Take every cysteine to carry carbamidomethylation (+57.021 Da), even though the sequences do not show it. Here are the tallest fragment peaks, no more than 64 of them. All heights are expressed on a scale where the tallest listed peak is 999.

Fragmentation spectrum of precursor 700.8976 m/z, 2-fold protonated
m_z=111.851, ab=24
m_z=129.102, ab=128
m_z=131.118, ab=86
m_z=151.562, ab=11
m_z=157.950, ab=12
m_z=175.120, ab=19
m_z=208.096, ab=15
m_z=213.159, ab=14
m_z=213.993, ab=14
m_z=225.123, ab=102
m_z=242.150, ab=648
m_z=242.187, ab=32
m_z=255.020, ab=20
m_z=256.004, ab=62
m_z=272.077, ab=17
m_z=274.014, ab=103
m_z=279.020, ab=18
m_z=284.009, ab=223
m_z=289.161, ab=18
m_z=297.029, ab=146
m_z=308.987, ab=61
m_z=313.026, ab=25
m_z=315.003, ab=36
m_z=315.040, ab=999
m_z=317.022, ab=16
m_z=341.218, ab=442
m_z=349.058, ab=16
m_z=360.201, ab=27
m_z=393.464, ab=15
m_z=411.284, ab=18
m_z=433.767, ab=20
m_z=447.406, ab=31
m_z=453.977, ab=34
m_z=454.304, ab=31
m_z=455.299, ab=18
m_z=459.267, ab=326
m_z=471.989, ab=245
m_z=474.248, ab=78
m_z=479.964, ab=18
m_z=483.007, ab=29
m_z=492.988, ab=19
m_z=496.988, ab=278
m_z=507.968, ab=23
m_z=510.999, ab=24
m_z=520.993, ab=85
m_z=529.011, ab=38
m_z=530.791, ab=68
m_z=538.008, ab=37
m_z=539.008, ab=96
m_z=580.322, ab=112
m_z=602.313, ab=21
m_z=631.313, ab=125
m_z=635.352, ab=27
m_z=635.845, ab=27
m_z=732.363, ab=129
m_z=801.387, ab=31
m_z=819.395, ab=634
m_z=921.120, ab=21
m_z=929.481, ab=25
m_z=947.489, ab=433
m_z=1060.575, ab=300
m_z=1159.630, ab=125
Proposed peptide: LQVLKSTGDVAGGR, probability 99%
Modifications: none; Calculated monoisotopic mass: 1399.7783 Da; Intensity explained: 53%; Protein match: Dipeptidyl peptidase 3 (DPP3, Q9NY33); Taxon: Homo sapiens; Neutral mass: 1399.781 Da; Order taken from the database: L1-Q2, G8-D9
Labelled peaks: 175.120 is y1 | 289.161 is y3 | 360.201 is y4 | 459.267 is y5 | 631.313 is y7 | 732.363 is y8 | 819.395 is y9 | 947.489 is y10 | 474.248 is y10^2+ | 1060.575 is y11 | 530.791 is y11^2+ | 580.322 is y12^2+ | 242.150 is b2 | 341.218 is b3 | 454.304 is b4 | 801.387 is y9-H2O | 929.481 is y10-H2O | 635.352 is y13-H2O^2+ | 635.845 is y13-NH3^2+ | 225.123 is b2-NH3 | 213.159 is VL internal | 242.187 is LK internal

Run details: Taxon: Homo sapiens. Digested with trypsin. The fragmentation method was HCD.